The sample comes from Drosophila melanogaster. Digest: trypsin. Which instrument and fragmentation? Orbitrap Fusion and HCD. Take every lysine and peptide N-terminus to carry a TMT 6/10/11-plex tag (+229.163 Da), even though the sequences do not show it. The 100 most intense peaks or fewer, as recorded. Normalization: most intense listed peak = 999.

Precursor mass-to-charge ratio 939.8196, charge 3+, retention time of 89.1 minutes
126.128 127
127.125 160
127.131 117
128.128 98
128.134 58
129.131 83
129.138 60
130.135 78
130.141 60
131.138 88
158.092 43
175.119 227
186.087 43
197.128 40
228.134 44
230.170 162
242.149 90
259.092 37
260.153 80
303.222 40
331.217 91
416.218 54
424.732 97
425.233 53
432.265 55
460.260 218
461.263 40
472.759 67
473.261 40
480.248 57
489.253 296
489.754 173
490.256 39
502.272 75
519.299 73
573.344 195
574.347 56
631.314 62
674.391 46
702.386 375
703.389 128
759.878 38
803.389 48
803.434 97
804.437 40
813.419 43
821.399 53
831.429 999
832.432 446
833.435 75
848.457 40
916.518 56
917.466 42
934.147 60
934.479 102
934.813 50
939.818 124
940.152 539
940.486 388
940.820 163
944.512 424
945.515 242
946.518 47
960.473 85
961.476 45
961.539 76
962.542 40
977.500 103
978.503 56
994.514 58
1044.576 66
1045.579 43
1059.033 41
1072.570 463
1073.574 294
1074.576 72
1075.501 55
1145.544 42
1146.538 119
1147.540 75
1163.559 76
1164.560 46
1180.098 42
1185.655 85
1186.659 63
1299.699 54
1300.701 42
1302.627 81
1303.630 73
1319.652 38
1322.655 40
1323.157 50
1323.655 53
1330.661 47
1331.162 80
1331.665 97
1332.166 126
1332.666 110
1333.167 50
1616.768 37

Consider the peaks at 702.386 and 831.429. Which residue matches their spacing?
It works out to 129.043, which fits glutamate (E) (residue mass 129.043).

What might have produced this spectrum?
TELEELQINAQGVADESLESTRR - 0.99

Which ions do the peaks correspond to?
b5 at 831.429; b7 at 1072.570; b5 isotope at 832.432; b6 at 944.512; b4 at 702.386; y8++ at 489.253; b7 isotope at 1073.574; b6 isotope at 945.515; y1 at 175.119; b2 at 460.260; b3 at 573.344; y8++ isotope at 489.754; whole tag at 230.170; reporter at 127.125; b4 isotope at 703.389; reporter at 126.128; prec+++ at 939.818; y10-NH3 at 1146.538; reporter at 127.131; y8 at 977.500; prec-NH3+++ isotope at 934.479; reporter at 128.128; y7++ at 424.732; a5 at 803.434; b1 at 331.217; LQ internal at 242.149; reporter at 131.138; b8 at 1185.655; y8-NH3 at 960.473; reporter at 129.131; y12-NH3 at 1302.627; y4++ at 260.153; reporter at 130.135; y10 at 1163.559; b5 2nd isotope at 833.435; y10-NH3 isotope at 1147.540; y4-NH3 at 502.272; y12-NH3 isotope at 1303.630; y4 at 519.299; b7 2nd isotope at 1074.576; a7 at 1044.576; b8 isotope at 1186.659; y5-NH3 at 631.314; reporter at 129.138; prec-NH3+++ at 934.147; reporter at 130.141; reporter at 128.134; y8-H2O++ at 480.248; b3 isotope at 574.347; a6 at 916.518; y8 isotope at 978.503; y9-NH3 at 1075.501; y3 at 432.265; y7-NH3++ at 416.218; b9 at 1299.699; y7++ isotope at 425.233; prec-NH3+++ 2nd isotope at 934.813; b6 2nd isotope at 946.518; a4 at 674.391; y10 isotope at 1164.560; y8-NH3 isotope at 961.476; IN internal at 228.134; NA internal at 186.087; y1-NH3 at 158.092; b5-H2O at 813.419; a7 isotope at 1045.579; b9 isotope at 1300.701; y10-H2O at 1145.544; b2 isotope at 461.263; a5 isotope at 804.437; y7 at 848.457; a1 at 303.222; y8++ 2nd isotope at 490.256; y12 at 1319.652; y14++ at 759.878; EE internal at 259.092

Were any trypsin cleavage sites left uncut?
Yes, 1: after R22.

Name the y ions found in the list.
y1, y3, y4, y7, y8, y10, y12 and y14.

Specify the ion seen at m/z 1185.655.
At m/z 1185.655: b8, corresponding to the first 8 residues (TELEELQI), charge 1+.